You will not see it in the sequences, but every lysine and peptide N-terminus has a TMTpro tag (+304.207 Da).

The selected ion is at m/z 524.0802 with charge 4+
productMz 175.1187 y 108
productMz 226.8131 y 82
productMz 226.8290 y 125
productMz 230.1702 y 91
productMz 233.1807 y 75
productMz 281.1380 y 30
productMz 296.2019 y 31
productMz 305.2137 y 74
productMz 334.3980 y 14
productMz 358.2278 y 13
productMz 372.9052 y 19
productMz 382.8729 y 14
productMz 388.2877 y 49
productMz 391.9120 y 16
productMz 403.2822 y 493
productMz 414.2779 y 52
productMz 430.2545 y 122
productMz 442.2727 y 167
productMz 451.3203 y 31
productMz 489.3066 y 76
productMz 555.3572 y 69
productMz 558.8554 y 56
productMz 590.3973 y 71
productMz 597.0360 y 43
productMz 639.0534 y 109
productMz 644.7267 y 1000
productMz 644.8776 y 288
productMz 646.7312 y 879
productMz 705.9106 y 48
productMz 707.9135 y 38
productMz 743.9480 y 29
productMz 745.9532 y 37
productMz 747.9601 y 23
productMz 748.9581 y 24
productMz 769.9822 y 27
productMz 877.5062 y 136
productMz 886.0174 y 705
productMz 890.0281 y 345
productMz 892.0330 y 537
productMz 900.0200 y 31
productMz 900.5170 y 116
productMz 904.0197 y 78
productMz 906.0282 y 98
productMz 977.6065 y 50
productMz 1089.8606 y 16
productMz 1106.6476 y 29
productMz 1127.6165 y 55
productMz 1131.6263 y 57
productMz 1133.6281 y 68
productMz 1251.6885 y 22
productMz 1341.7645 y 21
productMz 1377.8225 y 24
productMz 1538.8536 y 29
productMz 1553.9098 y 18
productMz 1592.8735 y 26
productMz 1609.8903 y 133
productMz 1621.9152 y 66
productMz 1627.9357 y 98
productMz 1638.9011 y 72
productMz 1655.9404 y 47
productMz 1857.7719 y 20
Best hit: HIKEGDVVKR
Confidence: firm, 99%
Elemental formula: C75[13C]21H164N20[15N]6O24; Precursor error: -1.0 ppm; Bonds covered: 8 of 9; From protein: ATP synthase subunit alpha (atpA, Q6MGM5); Location: 83-92; Organism: Bdellovibrio bacteriovorus; Stretches of unproven order: none
Peak labels: y1 175.1187, y4(2+) 403.2822, y6 977.6065, y6(2+) 489.3066, y7 1106.6476, y8(2+) 769.9822, b1 442.2727, b2 555.3572, b4(2+) 558.8554, b4(3+) 372.9052, b5(3+) 391.9120, b6(2+) 644.8776, b6(3+) 430.2545, b8(2+) 743.9480, y2-17 590.3973, a1 414.2779, intact tag 305.2137

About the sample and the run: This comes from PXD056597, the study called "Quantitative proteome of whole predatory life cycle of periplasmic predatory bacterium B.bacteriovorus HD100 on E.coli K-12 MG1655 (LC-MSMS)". The sample is from Bdellovibrio bacteriovorus HD100. Sample conditions: strain: HD100 and K-12 MG1655; material: cell pellet; genotype: wild type; medium: Ca/HEPES buffer. Proteolysis: trypsin. Instrument | Orbitrap Fusion Lumos.